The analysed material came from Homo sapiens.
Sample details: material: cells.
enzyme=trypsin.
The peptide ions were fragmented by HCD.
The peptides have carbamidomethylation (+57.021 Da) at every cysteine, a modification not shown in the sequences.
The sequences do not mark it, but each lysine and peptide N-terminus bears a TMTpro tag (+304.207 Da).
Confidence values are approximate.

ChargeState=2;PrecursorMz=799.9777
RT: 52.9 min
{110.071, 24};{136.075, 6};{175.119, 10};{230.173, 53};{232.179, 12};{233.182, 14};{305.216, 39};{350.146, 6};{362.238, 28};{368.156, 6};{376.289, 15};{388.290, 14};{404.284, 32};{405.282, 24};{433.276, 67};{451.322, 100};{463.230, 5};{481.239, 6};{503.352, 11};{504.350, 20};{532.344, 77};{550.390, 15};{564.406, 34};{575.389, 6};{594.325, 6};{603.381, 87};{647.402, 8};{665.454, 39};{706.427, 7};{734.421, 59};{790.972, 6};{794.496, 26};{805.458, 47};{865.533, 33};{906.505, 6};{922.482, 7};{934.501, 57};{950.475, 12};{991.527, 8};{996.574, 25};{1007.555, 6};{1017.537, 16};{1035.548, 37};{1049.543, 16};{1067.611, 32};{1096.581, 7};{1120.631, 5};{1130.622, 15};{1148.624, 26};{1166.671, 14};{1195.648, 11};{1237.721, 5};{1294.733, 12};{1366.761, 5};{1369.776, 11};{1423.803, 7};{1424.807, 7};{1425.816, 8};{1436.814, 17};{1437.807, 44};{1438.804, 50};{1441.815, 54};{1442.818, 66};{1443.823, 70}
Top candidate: GAVAMAETLK (prob. 0.99)
Mods: only the fixed ones; Formula: C58[13C]14H125N13[15N]4O20S; Precursor error: +3.1 ppm; Explained intensity: 59%; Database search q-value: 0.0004; Protein's organism: Homo sapiens; Precursor neutral mass: 1597.941 Da
Peak annotations:
cleaved tag 305.216
b1 362.238
a2 405.282
b2 433.276
y1 451.322
a3 504.350
b3 532.344
y2 564.406
a4 575.389
b4 603.381
y3 665.454
a5 706.427
b5 734.421
parent-H2O 2+ 790.972
y4 794.496
b6 805.458
y5 865.533
a7 906.505
b7 934.501
y6 996.574
a8 1007.555
b8-H2O 1017.537
b8 1035.548
y7 1067.611
a9 1120.631
b9-H2O 1130.622
b9 1148.624
y8 1166.671
y9 1237.721